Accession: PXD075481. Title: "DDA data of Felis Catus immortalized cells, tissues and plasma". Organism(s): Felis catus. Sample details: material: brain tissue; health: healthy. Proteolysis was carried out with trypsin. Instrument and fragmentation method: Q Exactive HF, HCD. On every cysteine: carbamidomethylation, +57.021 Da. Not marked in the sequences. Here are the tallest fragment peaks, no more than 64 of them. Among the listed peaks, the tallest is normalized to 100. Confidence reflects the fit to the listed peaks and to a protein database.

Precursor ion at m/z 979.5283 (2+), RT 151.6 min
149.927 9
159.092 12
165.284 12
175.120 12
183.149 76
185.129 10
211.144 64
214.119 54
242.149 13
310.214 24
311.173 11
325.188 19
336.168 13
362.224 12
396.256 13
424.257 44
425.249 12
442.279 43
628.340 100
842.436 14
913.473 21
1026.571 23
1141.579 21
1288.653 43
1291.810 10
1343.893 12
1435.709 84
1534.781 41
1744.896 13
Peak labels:
m/z 175.120: y(1) +R
m/z 442.279: y(4) +PLG
m/z 628.340: y(6) +GE
m/z 842.436: y(8) +VD
m/z 913.473: y(9) +A
m/z 1026.571: y(10) +I
m/z 1141.579: y(11) +D
m/z 1288.653: y(12) +F
m/z 1435.709: y(13) +F
m/z 1534.781: y(14) +V
m/z 1744.896: y(16) +PI
m/z 214.119: b(2) +VN
m/z 311.173: b(3) +P
m/z 424.257: b(4) +I
m/z 425.249: y(4)-NH3
m/z 183.149: internal-PI-CO
m/z 185.129: internal-IA
m/z 211.144: internal-PI
m/z 310.214: internal-PIV
m/z 325.188: internal-NPI
ID: VNPIVFFDIAVDGEPLGR
Confidence: 0.99
Other contenders: n/a
Mass error: +5.7 ppm; Bond coverage: 12 of 17; Observed mass: 1957.042 Da